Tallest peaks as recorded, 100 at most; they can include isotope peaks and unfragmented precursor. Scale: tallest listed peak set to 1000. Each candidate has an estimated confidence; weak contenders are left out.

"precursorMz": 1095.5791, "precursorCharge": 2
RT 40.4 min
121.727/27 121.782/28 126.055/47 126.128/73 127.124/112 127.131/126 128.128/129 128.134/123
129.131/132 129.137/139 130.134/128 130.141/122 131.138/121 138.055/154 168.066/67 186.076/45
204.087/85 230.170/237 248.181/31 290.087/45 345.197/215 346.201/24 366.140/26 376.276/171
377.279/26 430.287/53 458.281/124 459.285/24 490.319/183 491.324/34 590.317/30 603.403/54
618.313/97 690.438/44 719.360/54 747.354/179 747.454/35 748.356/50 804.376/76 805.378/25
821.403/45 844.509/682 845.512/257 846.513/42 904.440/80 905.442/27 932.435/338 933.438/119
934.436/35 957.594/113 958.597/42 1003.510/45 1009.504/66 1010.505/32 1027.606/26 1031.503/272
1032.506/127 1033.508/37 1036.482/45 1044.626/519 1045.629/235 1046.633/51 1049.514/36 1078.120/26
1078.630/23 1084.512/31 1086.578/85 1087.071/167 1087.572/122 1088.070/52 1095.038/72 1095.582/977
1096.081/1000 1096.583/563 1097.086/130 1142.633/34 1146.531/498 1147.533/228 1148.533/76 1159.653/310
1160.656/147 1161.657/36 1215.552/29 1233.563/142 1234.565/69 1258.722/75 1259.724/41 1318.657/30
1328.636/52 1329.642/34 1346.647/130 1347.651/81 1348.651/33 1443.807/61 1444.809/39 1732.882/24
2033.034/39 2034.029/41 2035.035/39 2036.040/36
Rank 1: [TMT6plex]-DIC[Carbamidomethyl]EGQVN[Deamidated]SLPGSINK[TMT6plex] 99%
Share of listed intensity explained: 91%
Cleavages seen: 15 of 15
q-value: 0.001
Protein match: Complement C3 (C3, P01027)
Residues: 1156-1171
Neutral mass: 2189.144 Da
Peak labels:
- reporter, 126.128
- reporter, 127.124
- reporter, 127.131
- reporter, 128.128
- reporter, 128.134
- reporter, 129.131
- reporter, 129.137
- reporter, 130.134
- reporter, 130.141
- reporter, 131.138
- tag ion, 230.170
- b(1), 345.197
- b(1) M+1, 346.201
- y(1), 376.276
- y(1) M+1, 377.279
- a(2), 430.287
- b(2), 458.281
- b(2) M+1, 459.285
- y(2), 490.319
- y(2) M+1, 491.324
- a(3), 590.317
- y(3), 603.403
- b(3), 618.313
- y(4), 690.438
- a(4), 719.360
- b(4), 747.354
- y(5), 747.454
- b(4) M+1, 748.356
- b(5), 804.376
- b(5) M+1, 805.378
- y(6), 844.509
- y(6) M+1, 845.512
- y(6) M+2, 846.513
- a(6), 904.440
- a(6) M+1, 905.442
- b(6), 932.435
- b(6) M+1, 933.438
- b(6) M+2, 934.436
- y(7), 957.594
- y(7) M+1, 958.597
- a(7), 1003.510
- y(8)-NH3, 1027.606
- b(7), 1031.503
- b(7) M+1, 1032.506
- b(7) M+2, 1033.508
- y(8), 1044.626
- y(8) M+1, 1045.629
- y(8) M+2, 1046.633
- precursor-H2O 2+, 1086.578
- precursor-NH3 2+, 1087.071
- precursor-NH3 2+ M+1, 1087.572
- precursor-NH3 2+ M+2, 1088.070
- precursor 2+, 1095.582
- precursor 2+ M+1, 1096.081
- precursor 2+ M+2, 1096.583
- precursor 2+ M+3, 1097.086
- y(9)-NH3, 1142.633
- b(8), 1146.531
- b(8) M+1, 1147.533
- b(8) M+2, 1148.533
- y(9), 1159.653
- y(9) M+1, 1160.656
- y(9) M+2, 1161.657
- b(9)-H2O, 1215.552
- b(9), 1233.563
- b(9) M+1, 1234.565
- y(10), 1258.722
- y(10) M+1, 1259.724
- a(10), 1318.657
- b(10)-H2O, 1328.636
- b(10)-H2O M+1, 1329.642
- b(10), 1346.647
- b(10) M+1, 1347.651
- b(10) M+2, 1348.651
- y(12), 1443.807
- y(12) M+1, 1444.809
- y(14), 1732.882

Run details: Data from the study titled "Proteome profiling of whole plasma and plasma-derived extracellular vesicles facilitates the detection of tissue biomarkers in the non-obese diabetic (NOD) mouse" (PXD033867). Taxonomy: Mus musculus. Plasma from pre-diabetic NOD mice (a type 1 diabetes model) was profiled as whole depleted plasma and as plasma-derived extracellular vesicle fractions. The aim was to test whether parallel analysis increases proteome depth and helps find tissue-enriched proteins. Sample details: strain: NOD; fraction: HiRIEF fraction 02. Proteolysis was carried out with trypsin. Spectra were acquired by HCD fragmentation; the instrument was Q Exactive HF.